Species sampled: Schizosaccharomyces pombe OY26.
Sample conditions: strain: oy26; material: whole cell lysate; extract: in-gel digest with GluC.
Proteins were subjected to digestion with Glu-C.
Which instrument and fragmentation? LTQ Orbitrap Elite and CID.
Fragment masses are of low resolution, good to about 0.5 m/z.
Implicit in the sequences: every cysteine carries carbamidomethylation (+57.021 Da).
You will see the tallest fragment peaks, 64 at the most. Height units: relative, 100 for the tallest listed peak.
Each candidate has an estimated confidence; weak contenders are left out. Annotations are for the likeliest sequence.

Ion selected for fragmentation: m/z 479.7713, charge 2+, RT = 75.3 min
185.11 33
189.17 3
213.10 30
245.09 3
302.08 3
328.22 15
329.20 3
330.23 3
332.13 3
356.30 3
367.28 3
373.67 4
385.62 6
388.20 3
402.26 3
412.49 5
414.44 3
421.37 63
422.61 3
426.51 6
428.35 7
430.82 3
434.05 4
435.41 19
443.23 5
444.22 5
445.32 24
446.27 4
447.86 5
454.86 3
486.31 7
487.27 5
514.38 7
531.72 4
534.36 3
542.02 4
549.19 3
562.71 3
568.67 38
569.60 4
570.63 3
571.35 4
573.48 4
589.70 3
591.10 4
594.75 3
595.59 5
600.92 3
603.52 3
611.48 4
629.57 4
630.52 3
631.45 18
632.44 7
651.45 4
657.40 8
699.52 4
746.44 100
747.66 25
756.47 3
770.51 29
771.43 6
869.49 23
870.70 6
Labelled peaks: a2 = 185.11; y2 = 189.17; b2 = 213.10; b3 = 328.22; y4 = 388.20; b8++ = 435.41; y5 = 445.32; y5 iso1 = 446.27; a4 = 486.31; b4 = 514.38; b5 = 571.35; y6 = 631.45; y6 iso1 = 632.44; b6 = 699.52; y7 = 746.44; b7 = 770.51; b7 iso1 = 771.43; b8 = 869.49
Match: LVDWGKAVA
Confidence: firm, 99%
Alternatives: nothing close
Mods: none; Chemical formula: C45H71N11O12; Error: -0.3 ppm; Protein's organism: Schizosaccharomyces pombe; Observed mass: 957.528 Da; Termini: one end was not made by the enzyme; Order taken from the database: L1-V2